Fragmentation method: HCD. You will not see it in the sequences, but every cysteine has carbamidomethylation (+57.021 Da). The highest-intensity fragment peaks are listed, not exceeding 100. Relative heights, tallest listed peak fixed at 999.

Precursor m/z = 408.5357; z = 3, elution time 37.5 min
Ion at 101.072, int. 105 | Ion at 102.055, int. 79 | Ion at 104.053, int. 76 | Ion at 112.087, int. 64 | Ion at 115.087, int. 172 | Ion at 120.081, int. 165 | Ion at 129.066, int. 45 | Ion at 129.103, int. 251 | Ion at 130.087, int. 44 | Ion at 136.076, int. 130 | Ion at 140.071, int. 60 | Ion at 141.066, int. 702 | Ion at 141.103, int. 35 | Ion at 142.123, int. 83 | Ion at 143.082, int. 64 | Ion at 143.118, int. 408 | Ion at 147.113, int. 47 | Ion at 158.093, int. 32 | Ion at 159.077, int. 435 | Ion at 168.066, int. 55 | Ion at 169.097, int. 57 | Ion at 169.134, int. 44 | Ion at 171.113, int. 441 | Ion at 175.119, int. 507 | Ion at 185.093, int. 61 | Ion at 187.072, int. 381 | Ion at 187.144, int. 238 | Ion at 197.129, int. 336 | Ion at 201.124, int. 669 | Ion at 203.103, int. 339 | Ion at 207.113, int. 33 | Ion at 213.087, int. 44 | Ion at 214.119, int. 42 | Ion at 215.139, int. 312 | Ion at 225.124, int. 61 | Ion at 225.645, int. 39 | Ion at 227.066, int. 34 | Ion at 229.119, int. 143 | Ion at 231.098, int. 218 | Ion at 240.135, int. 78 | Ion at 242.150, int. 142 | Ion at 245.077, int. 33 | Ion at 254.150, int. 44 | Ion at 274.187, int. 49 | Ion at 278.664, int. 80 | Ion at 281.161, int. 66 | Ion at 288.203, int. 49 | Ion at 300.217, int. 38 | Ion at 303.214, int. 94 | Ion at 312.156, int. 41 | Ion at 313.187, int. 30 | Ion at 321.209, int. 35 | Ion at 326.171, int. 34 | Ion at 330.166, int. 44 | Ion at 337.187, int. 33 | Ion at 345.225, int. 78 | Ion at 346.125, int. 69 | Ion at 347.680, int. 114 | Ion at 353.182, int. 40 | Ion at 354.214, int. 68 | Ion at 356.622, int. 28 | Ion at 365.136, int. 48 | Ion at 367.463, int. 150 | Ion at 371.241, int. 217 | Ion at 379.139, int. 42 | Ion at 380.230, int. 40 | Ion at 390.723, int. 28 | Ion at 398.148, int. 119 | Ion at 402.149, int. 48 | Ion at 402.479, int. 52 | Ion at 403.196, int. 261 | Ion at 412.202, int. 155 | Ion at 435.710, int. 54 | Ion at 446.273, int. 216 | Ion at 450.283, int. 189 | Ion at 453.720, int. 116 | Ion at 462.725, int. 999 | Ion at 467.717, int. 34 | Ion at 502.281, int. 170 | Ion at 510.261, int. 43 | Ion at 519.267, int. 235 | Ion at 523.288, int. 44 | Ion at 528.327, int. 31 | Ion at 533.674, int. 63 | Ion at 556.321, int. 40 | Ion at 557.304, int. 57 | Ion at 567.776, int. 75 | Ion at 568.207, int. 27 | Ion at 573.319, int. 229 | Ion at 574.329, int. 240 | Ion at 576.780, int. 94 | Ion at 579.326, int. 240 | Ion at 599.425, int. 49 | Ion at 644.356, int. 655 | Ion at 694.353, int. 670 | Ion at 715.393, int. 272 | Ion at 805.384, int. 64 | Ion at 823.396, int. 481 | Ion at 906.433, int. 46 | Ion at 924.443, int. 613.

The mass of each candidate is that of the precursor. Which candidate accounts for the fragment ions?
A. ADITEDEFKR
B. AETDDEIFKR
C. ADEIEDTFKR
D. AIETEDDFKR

(A)
Matched b and y ions by option: 14 for A, 5 for B, 7 for C and 5 for D.

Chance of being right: 99%
Annotated peaks:
175.119  y1
303.214  y2
450.283  y3
225.645  y3^2
579.326  y4
694.353  y5
347.680  y5^2
823.396  y6
412.202  y6^2
924.443  y7
462.725  y7^2
519.267  y8^2
576.780  y9^2
187.072  b2
158.093  y1-17
281.161  y4-18^2
805.384  y6-18
403.196  y6-18^2
906.433  y7-18
453.720  y7-18^2
510.261  y8-18^2
567.776  y9-18^2
159.077  a2
312.156  internal-DIT-18
330.166  internal-DIT
346.125  internal-TED
102.055  immonium E
112.087  immonium R-17
120.081  immonium F